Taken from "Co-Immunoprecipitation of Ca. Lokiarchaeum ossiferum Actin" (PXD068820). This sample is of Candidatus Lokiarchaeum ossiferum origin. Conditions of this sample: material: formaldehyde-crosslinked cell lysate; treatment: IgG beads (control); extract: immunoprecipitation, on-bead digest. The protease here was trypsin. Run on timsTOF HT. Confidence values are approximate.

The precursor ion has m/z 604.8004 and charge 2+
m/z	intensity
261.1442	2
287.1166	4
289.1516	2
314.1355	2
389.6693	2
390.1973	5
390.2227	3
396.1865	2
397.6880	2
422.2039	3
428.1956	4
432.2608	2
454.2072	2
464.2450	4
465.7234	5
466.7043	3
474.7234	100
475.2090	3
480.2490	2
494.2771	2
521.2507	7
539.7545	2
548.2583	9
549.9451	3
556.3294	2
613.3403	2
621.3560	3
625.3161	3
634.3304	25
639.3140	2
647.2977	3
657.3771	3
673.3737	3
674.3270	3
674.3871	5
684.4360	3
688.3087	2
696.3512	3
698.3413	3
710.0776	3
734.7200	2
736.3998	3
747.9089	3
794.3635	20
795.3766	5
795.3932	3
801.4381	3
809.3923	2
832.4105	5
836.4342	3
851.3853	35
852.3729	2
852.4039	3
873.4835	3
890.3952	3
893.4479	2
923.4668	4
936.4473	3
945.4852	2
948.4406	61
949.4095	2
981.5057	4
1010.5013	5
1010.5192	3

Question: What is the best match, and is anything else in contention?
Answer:
  LFPGC[Carbamidomethyl]LMTNR - 99%

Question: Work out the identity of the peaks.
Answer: 397.6880 = y6++ | 428.1956 = int. PGC[Carbamidomethyl]L | 465.7234 = y8-H2O++ | 474.7234 = y8++ | 521.2507 = y4 | 548.2583 = y9++ | 634.3304 = y5 | 794.3635 = y6 | 851.3853 = y7 | 948.4406 = y8

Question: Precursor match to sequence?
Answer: The calculated m/z is 604.7994, so the error is +1.7 ppm.

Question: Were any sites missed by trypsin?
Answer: The peptide contains none.

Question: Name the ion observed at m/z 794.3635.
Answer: Ion: y6. m/z: 794.3635. Corresponds to the last 6 residues (CLMTNR), charge 1+.